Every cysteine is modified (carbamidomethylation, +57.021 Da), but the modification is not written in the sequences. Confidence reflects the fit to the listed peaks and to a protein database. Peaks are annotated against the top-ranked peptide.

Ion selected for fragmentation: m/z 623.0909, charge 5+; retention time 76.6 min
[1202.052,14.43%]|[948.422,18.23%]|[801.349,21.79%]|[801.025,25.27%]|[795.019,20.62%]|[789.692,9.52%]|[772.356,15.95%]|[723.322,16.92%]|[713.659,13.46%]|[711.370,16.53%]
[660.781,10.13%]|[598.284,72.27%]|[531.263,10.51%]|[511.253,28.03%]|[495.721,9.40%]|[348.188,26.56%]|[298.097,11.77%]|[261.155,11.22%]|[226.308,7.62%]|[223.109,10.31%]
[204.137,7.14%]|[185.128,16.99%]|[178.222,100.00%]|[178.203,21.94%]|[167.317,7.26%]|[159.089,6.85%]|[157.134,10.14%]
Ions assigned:
204.137	y2+
261.155	y3+
348.188	y4+
511.253	y5+
598.284	y6+
711.370	y7+
298.097	b2+
801.025	b20+++
Possible peptides: {"CHTFTFSHATFCGPVRPYFSLSYSGGK": "probable, 90%"}
Precursor error: +0.4 ppm
Cleavages seen: 7 of 26
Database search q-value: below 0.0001
Source protein: Zinc finger protein RFP (TRIM27, P14373)
Position in protein: 456-482
Taxon: Homo sapiens
Observed mass: 3110.418 Da
Residues whose order the peaks leave open: C1-H2, T3-S20, G26-K27

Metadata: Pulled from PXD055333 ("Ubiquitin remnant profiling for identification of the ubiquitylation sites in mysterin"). The origin of the sample is Homo sapiens. Sample details: strain: HEK293T; material: cells; genotype: mysterin RING finger and RZ finger mutant (H4014N/H4509A) overexpression; extract: K-ε-GG ubiquitin remnant peptide enrichment. Protease used: trypsin. MS instrument: Orbitrap Fusion Lumos | fragmentation: HCD.